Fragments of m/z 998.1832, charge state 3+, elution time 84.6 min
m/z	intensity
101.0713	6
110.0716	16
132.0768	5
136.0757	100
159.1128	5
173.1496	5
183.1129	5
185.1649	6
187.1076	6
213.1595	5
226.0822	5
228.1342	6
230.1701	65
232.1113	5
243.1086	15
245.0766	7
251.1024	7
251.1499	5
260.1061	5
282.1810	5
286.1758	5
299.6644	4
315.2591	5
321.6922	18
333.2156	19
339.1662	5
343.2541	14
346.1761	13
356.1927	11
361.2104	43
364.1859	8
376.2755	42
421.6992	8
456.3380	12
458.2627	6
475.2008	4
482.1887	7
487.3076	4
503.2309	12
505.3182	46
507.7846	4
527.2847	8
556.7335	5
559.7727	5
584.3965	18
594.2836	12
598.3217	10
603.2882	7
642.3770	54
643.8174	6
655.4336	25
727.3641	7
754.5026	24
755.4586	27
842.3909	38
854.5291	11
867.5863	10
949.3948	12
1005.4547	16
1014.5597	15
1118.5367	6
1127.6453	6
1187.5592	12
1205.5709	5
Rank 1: (tmt)-M(ox)PC(cam)AEDYLSVVLNQLC(cam)VLHEK(tmt) - highly likely
PTMs: a TMT 6/10/11-plex tag on the N-terminus, oxidation on M1, carbamidomethylation on C3, carbamidomethylation on C16 and a TMT 6/10/11-plex tag on K21; Precursor mass error: +0.1 ppm; Source protein: Albumin (ALB, P02768); Residues: 470-490; Organism: Homo sapiens; Measured neutral mass: 2991.528 Da
Peak labels: {"y1": 376.2755, "y2": 505.3182, "y3": 642.3770, "y3++": 321.6922, "y4": 755.4586, "y5": 854.5291, "y6": 1014.5597, "y6++": 507.7846, "y7": 1127.6453, "b6": 949.3948, "y2-H2O": 487.3076, "SVV internal": 286.1758, "YLS-H2O internal": 346.1761, "LNQ internal": 356.1927, "YLS internal": 364.1859, "imm. Q": 101.0713, "imm. H": 110.0716, "imm. Y": 136.0757, "intact tag": 230.1701}

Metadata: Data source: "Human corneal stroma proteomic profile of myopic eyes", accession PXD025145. Organism(s): Homo sapiens. The sample: run type: fraction series; material: corneal stroma tissue (surgical lenticule); clinical group: myopia; tmt channels: low myopia (3 pools) and high myopia (3 pools); fraction: fraction 14. Peptides were produced with trypsin as the protease. How were the spectra acquired? On Q Exactive, using HCD.